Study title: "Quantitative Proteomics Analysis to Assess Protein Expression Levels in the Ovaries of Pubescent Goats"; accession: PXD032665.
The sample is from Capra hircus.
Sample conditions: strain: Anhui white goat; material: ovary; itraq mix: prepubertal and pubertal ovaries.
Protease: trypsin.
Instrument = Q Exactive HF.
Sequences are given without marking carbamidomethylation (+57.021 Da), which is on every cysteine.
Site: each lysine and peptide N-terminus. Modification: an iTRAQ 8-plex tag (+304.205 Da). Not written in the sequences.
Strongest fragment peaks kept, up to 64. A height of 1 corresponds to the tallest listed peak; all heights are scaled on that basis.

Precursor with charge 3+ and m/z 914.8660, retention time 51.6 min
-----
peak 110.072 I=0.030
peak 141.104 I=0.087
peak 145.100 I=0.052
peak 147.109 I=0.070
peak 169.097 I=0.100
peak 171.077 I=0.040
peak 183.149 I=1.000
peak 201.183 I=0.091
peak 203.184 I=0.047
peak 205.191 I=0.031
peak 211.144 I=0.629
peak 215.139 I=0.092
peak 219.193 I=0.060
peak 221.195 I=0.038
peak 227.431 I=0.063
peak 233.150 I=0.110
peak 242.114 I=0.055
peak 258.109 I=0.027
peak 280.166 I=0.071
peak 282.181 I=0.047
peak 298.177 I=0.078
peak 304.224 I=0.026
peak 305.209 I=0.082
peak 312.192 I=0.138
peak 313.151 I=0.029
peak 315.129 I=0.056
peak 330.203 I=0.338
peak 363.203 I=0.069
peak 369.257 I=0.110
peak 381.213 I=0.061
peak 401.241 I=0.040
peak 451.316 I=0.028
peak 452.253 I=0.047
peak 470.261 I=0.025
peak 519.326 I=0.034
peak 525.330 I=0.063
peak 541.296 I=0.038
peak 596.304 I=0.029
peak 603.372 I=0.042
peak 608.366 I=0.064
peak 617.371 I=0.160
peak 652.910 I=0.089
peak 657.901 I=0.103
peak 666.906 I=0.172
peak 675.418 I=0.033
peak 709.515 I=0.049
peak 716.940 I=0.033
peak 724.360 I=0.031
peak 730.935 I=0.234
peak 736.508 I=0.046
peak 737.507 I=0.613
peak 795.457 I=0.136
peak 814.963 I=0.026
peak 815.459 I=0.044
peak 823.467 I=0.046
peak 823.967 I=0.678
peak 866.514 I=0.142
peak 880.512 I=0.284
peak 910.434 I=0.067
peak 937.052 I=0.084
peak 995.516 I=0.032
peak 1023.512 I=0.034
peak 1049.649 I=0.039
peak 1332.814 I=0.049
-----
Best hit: KPTGGPSVQEGLLPISTAAPLT
Conf.: high
Other possibilities: nothing close
Chemical formula: C109[13C]14H208N30[15N]2O37 | Calculated mass: 2741.5789 Da | Mass error: -1.0 ppm | Matched intensity: 80% | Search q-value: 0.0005 | From protein: Major vault protein (MVP, A0A452DVK6) | Protein's organism: Capra hircus | Observed mass: 2741.576 Da | Specificity: one end was not made by the enzyme | Residues the ladder does not order: P2-G5, P6-S7, P14-A18, L21-T22
Interpreted peaks:
m/z 169.097: internal-AP
m/z 183.149: internal-LP-CO
m/z 211.144: internal-LP
m/z 215.139: y2-H2O
m/z 233.150: y2
m/z 242.114: internal-GPS
m/z 258.109: internal-QE
m/z 280.166: internal-PIS-H2O
m/z 282.181: internal-APL
m/z 298.177: internal-PIS
m/z 305.209: whole tag
m/z 312.192: y3-H2O
m/z 313.151: internal-PTGG
m/z 315.129: internal-QEG
m/z 330.203: y3
m/z 369.257: b1 2+
m/z 401.241: y4
m/z 470.261: internal-PISTA
m/z 525.330: b5 2+
m/z 541.296: internal-PISTAA
m/z 608.366: b7-H2O 2+
m/z 617.371: b7 2+
m/z 657.901: b8-H2O 2+
m/z 666.906: b8 2+
m/z 709.515: a1
m/z 730.935: b9 2+
m/z 737.507: b1
m/z 795.457: b10 2+
m/z 814.963: b11-H2O 2+
m/z 815.459: b11-NH3 2+
m/z 823.967: b11 2+
m/z 880.512: b12 2+
m/z 937.052: b13 2+
m/z 1049.649: b5
m/z 1332.814: b8